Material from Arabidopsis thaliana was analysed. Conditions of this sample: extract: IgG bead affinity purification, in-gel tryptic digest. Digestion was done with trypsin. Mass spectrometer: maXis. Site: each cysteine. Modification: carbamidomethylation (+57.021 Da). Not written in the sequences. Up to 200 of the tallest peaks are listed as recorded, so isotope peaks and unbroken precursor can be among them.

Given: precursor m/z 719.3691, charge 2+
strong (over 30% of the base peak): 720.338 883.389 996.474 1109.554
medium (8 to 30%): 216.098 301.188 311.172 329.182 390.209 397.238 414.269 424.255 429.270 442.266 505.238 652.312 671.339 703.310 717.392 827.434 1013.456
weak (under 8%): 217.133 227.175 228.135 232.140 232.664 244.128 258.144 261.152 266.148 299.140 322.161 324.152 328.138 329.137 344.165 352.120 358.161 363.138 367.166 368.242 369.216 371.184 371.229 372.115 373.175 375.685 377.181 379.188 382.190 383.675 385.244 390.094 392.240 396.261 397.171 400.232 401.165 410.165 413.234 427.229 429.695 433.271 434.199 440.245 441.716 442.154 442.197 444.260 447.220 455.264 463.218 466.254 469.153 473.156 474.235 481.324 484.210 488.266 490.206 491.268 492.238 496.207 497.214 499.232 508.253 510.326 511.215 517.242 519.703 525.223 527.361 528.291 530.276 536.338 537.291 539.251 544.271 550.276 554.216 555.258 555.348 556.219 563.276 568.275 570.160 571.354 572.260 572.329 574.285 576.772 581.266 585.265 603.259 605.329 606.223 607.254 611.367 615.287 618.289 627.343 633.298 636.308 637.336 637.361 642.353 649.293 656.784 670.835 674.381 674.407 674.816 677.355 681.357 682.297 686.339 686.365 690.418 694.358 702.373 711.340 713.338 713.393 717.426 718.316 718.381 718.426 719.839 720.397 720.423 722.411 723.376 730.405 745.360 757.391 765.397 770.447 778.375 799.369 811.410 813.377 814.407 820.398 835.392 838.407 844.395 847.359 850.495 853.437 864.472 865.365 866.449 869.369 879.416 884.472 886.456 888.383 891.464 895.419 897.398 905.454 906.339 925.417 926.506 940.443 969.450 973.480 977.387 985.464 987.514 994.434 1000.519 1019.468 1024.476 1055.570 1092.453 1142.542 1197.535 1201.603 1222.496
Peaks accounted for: 216.098 -> b3, 227.175 -> internal IL, 301.188 -> a4, 311.172 -> b4-18, 329.182 -> b4, 385.244 -> internal SAIL, 390.209 -> y3, 414.269 -> a5, 424.255 -> b5-18, 442.197 -> y7^2, 442.266 -> b5, 505.238 -> y4, 555.348 -> b6, 615.287 -> y5-18, 633.298 -> y5, 883.389 -> y7, 996.474 -> y8, 1109.554 -> y9
Putative peptide: GSAILIYSQDQSR
Match confidence: firm, 99%
Calculated monoisotopic mass: 1436.7260 Da
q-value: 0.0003
Order not shown by the fragments: G1-A3, Y7-S8, Q11-R13